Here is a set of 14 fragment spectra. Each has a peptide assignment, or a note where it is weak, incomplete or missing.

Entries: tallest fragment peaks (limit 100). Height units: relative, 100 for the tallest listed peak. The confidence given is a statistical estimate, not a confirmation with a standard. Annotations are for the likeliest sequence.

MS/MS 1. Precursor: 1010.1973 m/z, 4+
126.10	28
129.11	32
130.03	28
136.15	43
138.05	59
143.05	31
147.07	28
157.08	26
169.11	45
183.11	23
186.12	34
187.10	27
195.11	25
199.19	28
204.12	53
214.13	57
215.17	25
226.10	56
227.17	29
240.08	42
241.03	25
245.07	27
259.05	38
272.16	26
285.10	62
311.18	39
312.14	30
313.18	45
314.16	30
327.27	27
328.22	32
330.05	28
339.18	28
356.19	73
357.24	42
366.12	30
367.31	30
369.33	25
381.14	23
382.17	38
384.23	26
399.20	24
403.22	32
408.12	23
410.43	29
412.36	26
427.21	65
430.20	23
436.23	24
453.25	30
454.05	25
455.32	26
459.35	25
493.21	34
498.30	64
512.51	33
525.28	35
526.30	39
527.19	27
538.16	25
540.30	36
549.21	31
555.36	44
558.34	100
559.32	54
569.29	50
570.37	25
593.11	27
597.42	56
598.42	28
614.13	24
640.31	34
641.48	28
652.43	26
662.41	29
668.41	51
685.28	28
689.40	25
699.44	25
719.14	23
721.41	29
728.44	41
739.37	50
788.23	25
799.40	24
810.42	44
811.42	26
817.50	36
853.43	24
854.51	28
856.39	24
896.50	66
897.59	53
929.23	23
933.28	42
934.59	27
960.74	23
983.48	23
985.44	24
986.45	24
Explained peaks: -
Call: unknown

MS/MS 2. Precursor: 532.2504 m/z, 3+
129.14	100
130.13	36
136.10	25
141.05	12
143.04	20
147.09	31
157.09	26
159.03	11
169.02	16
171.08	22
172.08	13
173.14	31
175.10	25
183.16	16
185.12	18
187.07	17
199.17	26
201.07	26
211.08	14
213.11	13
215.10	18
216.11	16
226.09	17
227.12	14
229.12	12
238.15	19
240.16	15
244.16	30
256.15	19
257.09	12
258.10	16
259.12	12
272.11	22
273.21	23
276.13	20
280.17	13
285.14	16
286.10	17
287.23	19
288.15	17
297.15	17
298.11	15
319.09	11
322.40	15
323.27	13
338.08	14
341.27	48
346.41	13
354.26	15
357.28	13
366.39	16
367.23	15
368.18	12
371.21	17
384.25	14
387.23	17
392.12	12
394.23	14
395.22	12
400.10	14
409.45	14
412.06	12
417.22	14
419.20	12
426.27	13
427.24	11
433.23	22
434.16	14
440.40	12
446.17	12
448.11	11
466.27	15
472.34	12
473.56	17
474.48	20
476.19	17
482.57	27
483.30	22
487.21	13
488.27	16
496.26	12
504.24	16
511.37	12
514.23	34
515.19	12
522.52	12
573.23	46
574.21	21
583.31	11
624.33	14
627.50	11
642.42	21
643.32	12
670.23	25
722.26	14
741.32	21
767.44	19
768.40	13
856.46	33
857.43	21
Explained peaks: y1 147.09, y2 276.13, y4 476.19, y5 573.23, y12++ 670.23, b2 157.09, b3 256.15, b4 357.28, a2 or y1-H2O 129.14, y5 iso1 574.21
Call: GVVTNGLDVS[Phospho]PAEEK, probability 0.98

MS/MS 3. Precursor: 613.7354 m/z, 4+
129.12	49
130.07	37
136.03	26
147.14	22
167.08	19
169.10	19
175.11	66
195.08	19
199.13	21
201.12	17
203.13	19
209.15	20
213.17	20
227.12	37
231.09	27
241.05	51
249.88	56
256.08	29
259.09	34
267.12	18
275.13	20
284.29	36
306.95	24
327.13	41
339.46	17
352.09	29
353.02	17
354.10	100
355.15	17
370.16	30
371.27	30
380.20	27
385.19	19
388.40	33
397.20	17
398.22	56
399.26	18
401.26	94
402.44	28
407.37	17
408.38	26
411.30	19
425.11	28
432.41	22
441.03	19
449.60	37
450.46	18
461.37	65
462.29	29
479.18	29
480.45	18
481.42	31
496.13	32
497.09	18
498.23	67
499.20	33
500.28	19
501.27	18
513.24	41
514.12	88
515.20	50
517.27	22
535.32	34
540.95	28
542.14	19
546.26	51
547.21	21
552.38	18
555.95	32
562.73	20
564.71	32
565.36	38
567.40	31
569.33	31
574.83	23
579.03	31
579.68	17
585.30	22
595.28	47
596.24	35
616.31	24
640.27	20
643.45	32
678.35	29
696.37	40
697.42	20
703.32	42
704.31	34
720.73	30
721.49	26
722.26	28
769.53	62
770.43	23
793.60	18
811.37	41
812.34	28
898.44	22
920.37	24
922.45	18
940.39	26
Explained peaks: y1 175.11, y3 401.26, y4 498.23, b4 569.33, b5 640.27, b6++ 385.19, b7 898.44, b9++ 579.03, b10++ 643.45, y5-H3PO4 567.40, y6-H3PO4 696.37, y7-H3PO4 811.37, y8-H3PO4 940.39, a2 267.12, y3 iso1 402.44, y6-H3PO4 iso1 697.42
Call: FFHHAEEEEEEEDES[Phospho]PPER, probability 0.99

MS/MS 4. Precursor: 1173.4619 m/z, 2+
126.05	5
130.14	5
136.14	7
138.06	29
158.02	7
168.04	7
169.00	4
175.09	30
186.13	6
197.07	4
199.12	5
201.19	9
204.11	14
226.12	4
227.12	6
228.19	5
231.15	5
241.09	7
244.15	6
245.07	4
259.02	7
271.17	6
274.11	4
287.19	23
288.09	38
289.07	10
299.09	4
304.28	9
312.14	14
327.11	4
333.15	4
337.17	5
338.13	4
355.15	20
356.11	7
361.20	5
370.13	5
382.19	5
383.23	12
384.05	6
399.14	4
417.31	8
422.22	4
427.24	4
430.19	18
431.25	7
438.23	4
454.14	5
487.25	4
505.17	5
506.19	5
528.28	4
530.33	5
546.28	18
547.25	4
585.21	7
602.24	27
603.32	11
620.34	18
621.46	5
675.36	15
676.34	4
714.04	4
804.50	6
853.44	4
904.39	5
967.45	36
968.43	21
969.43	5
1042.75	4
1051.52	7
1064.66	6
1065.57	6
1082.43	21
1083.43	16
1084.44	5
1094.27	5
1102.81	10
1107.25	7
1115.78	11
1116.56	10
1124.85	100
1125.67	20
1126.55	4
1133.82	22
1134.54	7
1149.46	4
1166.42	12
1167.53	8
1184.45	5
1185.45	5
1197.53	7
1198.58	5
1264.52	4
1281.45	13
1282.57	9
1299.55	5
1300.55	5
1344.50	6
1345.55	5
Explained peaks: y1 175.09, y2 288.09, y3 417.31, y4 546.28, y5 675.36, y6 804.50, y7 967.45, y8 1082.43, y9 1197.53, y10 1344.50, b2 304.28, b3 361.20, b5 505.17, b6 620.34, b10 1149.46, b11 1264.52, y2-NH3 271.17, y3-H2O 399.14, y4-H2O 528.28, b2-NH3 287.19, b4-H2O 430.19, b5-H2O 487.25, b6-H2O 602.24, b9-H3PO4 904.39, b10-H3PO4 1051.52, b11-H3PO4 1166.42, b12-H3PO4 1281.45, a3 333.15, prec-H3PO4++ 1124.85, imm. Y 136.14, y4 iso1 547.25, b6 iso1 621.46, y5 iso1 676.34, y7 iso1 968.43, y8 iso1 1083.43, b11-H3PO4 iso1 1167.53, y9 iso1 1198.58, b12-H3PO4 iso1 1282.57, y10 iso1 1345.55
Call: FRGSGDT[Phospho]SNFDDYEEEEIR, probability 0.60; FRGSGDTS[Phospho]NFDDYEEEEIR, probability 0.35

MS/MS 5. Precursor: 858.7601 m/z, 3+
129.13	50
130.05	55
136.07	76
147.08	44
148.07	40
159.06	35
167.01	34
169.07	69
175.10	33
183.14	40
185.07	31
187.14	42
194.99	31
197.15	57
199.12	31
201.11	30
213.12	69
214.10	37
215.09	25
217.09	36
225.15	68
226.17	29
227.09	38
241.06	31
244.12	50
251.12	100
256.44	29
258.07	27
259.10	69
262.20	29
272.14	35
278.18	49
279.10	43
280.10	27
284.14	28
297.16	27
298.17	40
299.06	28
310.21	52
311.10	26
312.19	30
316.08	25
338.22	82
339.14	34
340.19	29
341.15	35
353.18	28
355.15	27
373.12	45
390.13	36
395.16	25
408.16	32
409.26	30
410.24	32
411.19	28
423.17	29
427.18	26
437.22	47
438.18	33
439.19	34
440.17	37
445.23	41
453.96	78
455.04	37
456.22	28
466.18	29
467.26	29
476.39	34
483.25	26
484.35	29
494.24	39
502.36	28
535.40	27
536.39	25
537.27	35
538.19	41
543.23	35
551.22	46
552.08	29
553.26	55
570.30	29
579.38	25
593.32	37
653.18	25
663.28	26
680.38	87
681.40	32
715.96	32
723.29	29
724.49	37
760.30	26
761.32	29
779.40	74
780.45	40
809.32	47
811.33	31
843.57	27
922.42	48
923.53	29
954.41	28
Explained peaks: -
Call: unassigned

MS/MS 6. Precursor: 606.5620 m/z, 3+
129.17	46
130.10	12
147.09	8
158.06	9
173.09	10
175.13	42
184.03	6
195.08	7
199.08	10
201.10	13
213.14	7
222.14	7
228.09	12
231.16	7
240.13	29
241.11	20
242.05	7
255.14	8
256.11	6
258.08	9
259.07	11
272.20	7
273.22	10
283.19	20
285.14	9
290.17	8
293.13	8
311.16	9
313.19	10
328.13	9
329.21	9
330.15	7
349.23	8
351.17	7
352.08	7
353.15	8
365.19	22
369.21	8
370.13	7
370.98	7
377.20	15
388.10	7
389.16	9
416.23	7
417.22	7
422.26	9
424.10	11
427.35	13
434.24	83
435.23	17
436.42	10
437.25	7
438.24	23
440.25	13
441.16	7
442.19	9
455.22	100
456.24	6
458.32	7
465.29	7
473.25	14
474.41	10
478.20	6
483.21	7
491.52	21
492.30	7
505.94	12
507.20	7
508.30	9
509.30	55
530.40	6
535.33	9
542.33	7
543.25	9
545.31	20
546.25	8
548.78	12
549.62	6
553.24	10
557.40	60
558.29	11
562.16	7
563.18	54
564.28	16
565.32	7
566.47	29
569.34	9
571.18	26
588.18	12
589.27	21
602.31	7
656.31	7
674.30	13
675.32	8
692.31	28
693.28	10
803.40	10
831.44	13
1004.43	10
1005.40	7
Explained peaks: y1 175.13, y2 290.17, y3 377.20, y4 434.24, y5 563.18, y6 692.31, b2 258.08, b4 458.32, y2-H2O 272.20, y4-NH3 417.22, y6-H2O 674.30, y10-H3PO4 1004.43, b2-H2O 240.13, b3-H2O 311.16, b4-H2O 440.25, y4 iso1 435.23, y5 iso1 564.28, y6 iso1 693.28, y10-H3PO4 iso1 1005.40
Call: EKAEEEGGS[Phospho]EEEGSDR, probability 0.99

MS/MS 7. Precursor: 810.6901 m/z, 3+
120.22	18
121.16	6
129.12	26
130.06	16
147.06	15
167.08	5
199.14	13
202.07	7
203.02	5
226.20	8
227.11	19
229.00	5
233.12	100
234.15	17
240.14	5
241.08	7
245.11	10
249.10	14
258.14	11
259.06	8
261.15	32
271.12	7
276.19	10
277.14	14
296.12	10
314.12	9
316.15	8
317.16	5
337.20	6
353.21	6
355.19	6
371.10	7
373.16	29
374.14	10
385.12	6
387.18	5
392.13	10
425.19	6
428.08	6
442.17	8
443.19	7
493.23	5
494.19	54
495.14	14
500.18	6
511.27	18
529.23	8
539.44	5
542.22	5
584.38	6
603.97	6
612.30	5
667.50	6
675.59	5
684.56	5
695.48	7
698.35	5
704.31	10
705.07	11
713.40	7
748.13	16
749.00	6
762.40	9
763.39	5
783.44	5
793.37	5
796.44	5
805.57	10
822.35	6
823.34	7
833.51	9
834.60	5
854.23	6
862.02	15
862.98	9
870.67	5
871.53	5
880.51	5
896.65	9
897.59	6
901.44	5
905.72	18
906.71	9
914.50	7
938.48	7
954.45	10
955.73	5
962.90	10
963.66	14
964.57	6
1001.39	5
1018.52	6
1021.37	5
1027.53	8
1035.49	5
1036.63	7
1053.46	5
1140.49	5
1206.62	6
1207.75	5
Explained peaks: y1 147.06, y2 276.19, y3 373.16, y5++ 314.12, y8 938.48, y16++ 762.40, y21++ 963.66, b2 261.15, b11 1021.37, b11++ 511.27, y1-H2O 129.12, y2-H2O 258.14, y3-H2O 355.19, y4-H3PO4 442.17, y5-H3PO4 529.23, y7-H2O 823.34, y10-H3PO4 1053.46, y12-H3PO4++ 584.38, y16-H3PO4++ 713.40, y21-H3PO4++ 914.50, y21-H2O++ 954.45, y23-H3PO4++ 1036.63, a2 233.12, imm. F 120.22, y3 iso1 374.14
Call: LFEDSGGNSGGSGGGGRPTLSS[Phospho]PEK, probability 0.70; LFEDSGGNSGGSGGGGRPTLS[Phospho]SPEK, probability 0.20

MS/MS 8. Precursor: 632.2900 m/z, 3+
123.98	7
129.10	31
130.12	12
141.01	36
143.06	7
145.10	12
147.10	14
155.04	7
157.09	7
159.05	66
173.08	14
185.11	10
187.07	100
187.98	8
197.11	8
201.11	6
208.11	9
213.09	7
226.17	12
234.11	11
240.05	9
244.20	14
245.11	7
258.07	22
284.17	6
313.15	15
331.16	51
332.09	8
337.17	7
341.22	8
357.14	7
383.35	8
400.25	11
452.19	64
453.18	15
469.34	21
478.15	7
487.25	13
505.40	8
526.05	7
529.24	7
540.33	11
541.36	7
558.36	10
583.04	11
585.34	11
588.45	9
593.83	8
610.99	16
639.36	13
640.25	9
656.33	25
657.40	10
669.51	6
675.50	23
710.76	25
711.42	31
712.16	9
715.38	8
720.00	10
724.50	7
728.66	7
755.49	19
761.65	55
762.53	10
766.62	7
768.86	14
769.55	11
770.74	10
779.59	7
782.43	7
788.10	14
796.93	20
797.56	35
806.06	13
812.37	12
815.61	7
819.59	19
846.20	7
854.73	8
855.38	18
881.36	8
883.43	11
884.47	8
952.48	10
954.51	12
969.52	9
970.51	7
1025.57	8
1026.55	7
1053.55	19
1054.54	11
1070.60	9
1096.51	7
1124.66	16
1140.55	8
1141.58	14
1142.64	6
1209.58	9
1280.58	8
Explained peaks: y1 147.10, y2 234.11, y3 331.16, y5 585.34, y15++ 768.86, y16++ 819.59, y17++ 855.38, b2 187.07, b3 258.07, b7 715.38, b8 812.37, b12 1140.55, y1-H2O 129.10, y3-H2O 313.15, y5-H3PO4 487.25, y5-H3PO4++ 244.20, y6-H3PO4 558.36, y14-H2O++ 724.50, y15-H3PO4++ 720.00, y17-H3PO4++ 806.06, b3-H2O 240.05, b4-H2O 341.22, b17-H3PO4++ 782.43, a2 159.05, y4-H3PO4 or y9-H3PO4++ 400.25
Call: GEATAERPGEAAVASS[Phospho]PSK, probability 0.95; GEATAERPGEAAVAS[Phospho]SPSK, probability 0.05

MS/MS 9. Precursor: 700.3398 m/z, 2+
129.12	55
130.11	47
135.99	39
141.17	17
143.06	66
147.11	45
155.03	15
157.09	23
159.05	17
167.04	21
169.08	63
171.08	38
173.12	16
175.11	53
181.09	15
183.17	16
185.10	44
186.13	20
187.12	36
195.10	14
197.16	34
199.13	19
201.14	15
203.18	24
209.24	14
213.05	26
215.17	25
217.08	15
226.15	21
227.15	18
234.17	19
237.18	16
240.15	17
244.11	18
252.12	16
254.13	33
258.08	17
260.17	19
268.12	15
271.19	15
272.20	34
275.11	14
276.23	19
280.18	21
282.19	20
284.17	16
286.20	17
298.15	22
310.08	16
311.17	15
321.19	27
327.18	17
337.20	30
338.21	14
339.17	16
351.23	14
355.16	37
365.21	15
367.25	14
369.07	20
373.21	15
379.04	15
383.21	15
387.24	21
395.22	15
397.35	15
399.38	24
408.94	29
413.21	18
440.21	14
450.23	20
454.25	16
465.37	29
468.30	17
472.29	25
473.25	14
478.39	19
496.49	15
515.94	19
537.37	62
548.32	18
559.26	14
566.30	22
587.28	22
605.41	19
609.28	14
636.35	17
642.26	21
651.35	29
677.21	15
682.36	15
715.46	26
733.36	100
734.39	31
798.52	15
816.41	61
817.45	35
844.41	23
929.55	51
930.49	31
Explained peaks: y1 147.11, y2 234.17, y3 321.19, y4 450.23, y5 537.37, y6 636.35, y7 733.36, b2 171.08, b3 272.20, b4 373.21, y1-H2O 129.12, y2-NH3 217.08, y8-H3PO4 816.41, y9-H3PO4 929.55, b3-H2O 254.13, b4-H2O 355.16, b5-H2O 468.30, a2 143.06, a3 244.11, prec-H3PO4++ 651.35, y7 iso1 734.39, y8-H3PO4 iso1 817.45, y9-H3PO4 iso1 930.49
Call: GLTTLT[Phospho]PVSESSK, probability 0.98

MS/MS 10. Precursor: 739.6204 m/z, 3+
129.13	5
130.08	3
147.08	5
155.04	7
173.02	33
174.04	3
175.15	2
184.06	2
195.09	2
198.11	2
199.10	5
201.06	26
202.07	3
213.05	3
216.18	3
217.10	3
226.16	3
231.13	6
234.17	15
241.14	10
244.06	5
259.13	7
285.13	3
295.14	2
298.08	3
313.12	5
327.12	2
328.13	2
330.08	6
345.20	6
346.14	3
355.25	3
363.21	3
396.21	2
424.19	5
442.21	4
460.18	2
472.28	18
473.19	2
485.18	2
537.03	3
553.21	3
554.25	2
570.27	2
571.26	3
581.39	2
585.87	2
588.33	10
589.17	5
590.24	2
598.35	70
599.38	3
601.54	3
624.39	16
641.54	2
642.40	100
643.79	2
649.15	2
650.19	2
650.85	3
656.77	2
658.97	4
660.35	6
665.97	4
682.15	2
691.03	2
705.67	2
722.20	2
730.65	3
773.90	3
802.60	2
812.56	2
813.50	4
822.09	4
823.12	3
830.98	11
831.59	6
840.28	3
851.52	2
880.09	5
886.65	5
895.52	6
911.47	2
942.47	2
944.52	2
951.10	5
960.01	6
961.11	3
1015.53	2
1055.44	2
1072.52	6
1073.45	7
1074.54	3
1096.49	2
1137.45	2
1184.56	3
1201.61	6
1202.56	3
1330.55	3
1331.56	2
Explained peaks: y1 147.08, y2 234.17, y3 363.21, y5 588.33, y17++ 944.52, y19++ 1073.45, b2 201.06, b3 330.08, b7 660.35, y1-H2O 129.13, y2-H2O 216.18, y2-NH3 217.10, y3-H2O 345.20, y5-H2O 570.27, y5-NH3 571.26, y7-H3PO4 813.50, y9-H3PO4 1015.53, y10-H3PO4 1072.52, y11-H3PO4 1201.61, y12-H3PO4 1330.55, y12-H3PO4++ 665.97, y14-H3PO4++ 773.90, y16-H3PO4++ 830.98, y17-H3PO4++ 895.52, y18-H3PO4++ 960.01, a2 173.02, y17-NH3+++ or y17-H2O+++ 624.39, y5 iso1 589.17, y11-H3PO4 iso1 1202.56, y12-H3PO4 iso1 1331.56
Call: AEEEGGSEEEGSDRS[Phospho]PQESK, probability 0.90; AEEEGGSEEEGS[Phospho]DRSPQESK, probability 0.05

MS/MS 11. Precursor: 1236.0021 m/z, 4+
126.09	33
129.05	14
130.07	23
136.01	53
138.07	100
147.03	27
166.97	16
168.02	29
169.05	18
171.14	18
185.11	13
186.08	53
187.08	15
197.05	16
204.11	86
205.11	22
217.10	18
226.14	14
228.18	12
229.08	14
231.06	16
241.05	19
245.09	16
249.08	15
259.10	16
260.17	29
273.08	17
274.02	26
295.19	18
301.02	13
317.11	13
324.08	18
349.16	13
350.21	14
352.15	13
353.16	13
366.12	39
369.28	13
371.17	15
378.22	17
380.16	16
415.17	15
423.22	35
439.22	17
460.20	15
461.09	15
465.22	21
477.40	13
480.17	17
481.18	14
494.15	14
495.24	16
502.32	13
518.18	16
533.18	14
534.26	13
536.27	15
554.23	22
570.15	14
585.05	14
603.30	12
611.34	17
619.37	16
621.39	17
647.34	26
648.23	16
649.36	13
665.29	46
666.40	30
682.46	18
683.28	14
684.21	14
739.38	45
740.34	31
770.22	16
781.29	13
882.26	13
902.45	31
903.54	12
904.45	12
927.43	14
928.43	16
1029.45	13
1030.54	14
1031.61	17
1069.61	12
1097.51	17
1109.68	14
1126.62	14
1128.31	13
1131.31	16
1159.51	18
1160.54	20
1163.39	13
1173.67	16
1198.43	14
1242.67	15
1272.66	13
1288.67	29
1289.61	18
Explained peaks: -
Call: no peptide assigned

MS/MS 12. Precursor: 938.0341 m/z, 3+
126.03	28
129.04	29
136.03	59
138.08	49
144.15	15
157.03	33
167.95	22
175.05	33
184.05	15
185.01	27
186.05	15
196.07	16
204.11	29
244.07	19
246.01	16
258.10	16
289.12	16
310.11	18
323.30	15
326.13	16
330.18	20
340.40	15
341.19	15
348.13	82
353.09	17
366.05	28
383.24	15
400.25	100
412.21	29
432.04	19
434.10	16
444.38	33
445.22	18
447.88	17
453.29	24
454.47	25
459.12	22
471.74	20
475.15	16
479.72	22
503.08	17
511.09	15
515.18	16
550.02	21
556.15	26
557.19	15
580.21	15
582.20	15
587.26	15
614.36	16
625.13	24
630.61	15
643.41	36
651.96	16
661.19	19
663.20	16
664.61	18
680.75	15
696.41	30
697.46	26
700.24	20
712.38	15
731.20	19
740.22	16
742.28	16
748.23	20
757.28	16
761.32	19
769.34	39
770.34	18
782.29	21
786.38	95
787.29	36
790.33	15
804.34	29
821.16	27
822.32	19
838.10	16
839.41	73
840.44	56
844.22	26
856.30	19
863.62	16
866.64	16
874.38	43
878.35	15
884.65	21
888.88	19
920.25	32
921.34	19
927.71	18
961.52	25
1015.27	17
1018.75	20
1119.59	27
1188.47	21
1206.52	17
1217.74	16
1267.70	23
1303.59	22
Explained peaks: -
Call: no peptide assigned

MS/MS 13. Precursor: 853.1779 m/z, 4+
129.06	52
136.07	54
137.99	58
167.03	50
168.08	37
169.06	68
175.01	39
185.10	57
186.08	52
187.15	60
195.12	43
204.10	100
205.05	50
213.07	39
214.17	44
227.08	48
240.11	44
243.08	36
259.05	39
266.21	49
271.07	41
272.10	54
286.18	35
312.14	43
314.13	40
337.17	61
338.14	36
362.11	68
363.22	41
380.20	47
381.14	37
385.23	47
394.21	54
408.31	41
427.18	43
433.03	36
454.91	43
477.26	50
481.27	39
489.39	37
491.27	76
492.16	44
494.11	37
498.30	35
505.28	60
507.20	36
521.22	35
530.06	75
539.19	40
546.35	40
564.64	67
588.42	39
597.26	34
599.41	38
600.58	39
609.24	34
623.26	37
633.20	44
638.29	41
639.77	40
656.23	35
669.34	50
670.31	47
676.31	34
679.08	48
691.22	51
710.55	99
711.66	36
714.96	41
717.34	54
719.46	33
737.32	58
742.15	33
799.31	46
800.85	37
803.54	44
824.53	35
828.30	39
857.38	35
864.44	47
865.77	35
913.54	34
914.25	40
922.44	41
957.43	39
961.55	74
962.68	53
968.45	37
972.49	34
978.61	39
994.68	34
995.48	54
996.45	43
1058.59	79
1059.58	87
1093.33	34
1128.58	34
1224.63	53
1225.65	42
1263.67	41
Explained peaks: -
Call: unassigned

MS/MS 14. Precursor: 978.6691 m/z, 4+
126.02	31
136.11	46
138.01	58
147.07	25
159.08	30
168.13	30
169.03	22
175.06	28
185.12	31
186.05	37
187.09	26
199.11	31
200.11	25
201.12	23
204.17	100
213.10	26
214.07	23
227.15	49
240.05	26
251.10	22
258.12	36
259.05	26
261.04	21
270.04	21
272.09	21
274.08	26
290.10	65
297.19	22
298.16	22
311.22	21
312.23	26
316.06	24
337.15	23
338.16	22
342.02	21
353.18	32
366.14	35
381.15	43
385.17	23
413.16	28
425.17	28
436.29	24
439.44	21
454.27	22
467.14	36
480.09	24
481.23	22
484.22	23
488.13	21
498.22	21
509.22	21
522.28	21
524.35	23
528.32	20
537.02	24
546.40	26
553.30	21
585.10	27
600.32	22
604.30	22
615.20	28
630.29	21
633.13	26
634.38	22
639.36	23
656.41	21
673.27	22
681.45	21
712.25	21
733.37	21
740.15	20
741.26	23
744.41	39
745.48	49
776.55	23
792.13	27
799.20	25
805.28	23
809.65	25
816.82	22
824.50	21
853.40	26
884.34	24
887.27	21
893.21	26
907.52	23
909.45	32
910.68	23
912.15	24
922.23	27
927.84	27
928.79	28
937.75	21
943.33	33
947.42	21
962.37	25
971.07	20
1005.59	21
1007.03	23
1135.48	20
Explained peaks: -
Call: none found

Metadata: In terms of species, the sample is from Mus musculus. Mass spectrometer: Orbitrap Fusion Lumos. Low-resolution MS/MS; allow 0.5 m/z on fragment masses.